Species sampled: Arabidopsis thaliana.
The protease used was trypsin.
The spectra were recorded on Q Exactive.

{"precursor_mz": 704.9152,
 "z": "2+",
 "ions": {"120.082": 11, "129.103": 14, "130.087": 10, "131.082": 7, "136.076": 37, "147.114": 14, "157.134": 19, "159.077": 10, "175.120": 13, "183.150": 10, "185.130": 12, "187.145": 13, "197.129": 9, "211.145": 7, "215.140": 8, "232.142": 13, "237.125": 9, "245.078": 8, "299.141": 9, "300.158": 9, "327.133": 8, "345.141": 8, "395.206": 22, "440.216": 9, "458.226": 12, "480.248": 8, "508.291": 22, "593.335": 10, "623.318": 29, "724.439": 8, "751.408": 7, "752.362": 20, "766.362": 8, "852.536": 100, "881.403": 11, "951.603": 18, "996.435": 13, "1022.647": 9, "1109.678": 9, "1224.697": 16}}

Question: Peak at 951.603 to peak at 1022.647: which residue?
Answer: The residue matching the gap of 71.044 is alanine (A), residue mass 71.037.

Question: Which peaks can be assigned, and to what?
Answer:
m/z 147.114: y1
m/z 852.536: y7
m/z 951.603: y8
m/z 1022.647: y9
m/z 1109.678: y10
m/z 1224.697: y11
m/z 185.130: b2
m/z 300.158: b3
m/z 458.226: b5
m/z 129.103: y1-H2O
m/z 130.087: y1-NH3
m/z 440.216: b5-H2O
m/z 157.134: a2
m/z 131.082: SA-CO internal
m/z 159.077: SA internal
m/z 183.150: PL-CO internal
m/z 197.129: VP internal
m/z 211.145: PL internal

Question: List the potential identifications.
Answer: ALDSAVPLREPLK - firm

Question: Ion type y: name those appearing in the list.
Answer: y1, y7, y8, y9, y10 and y11.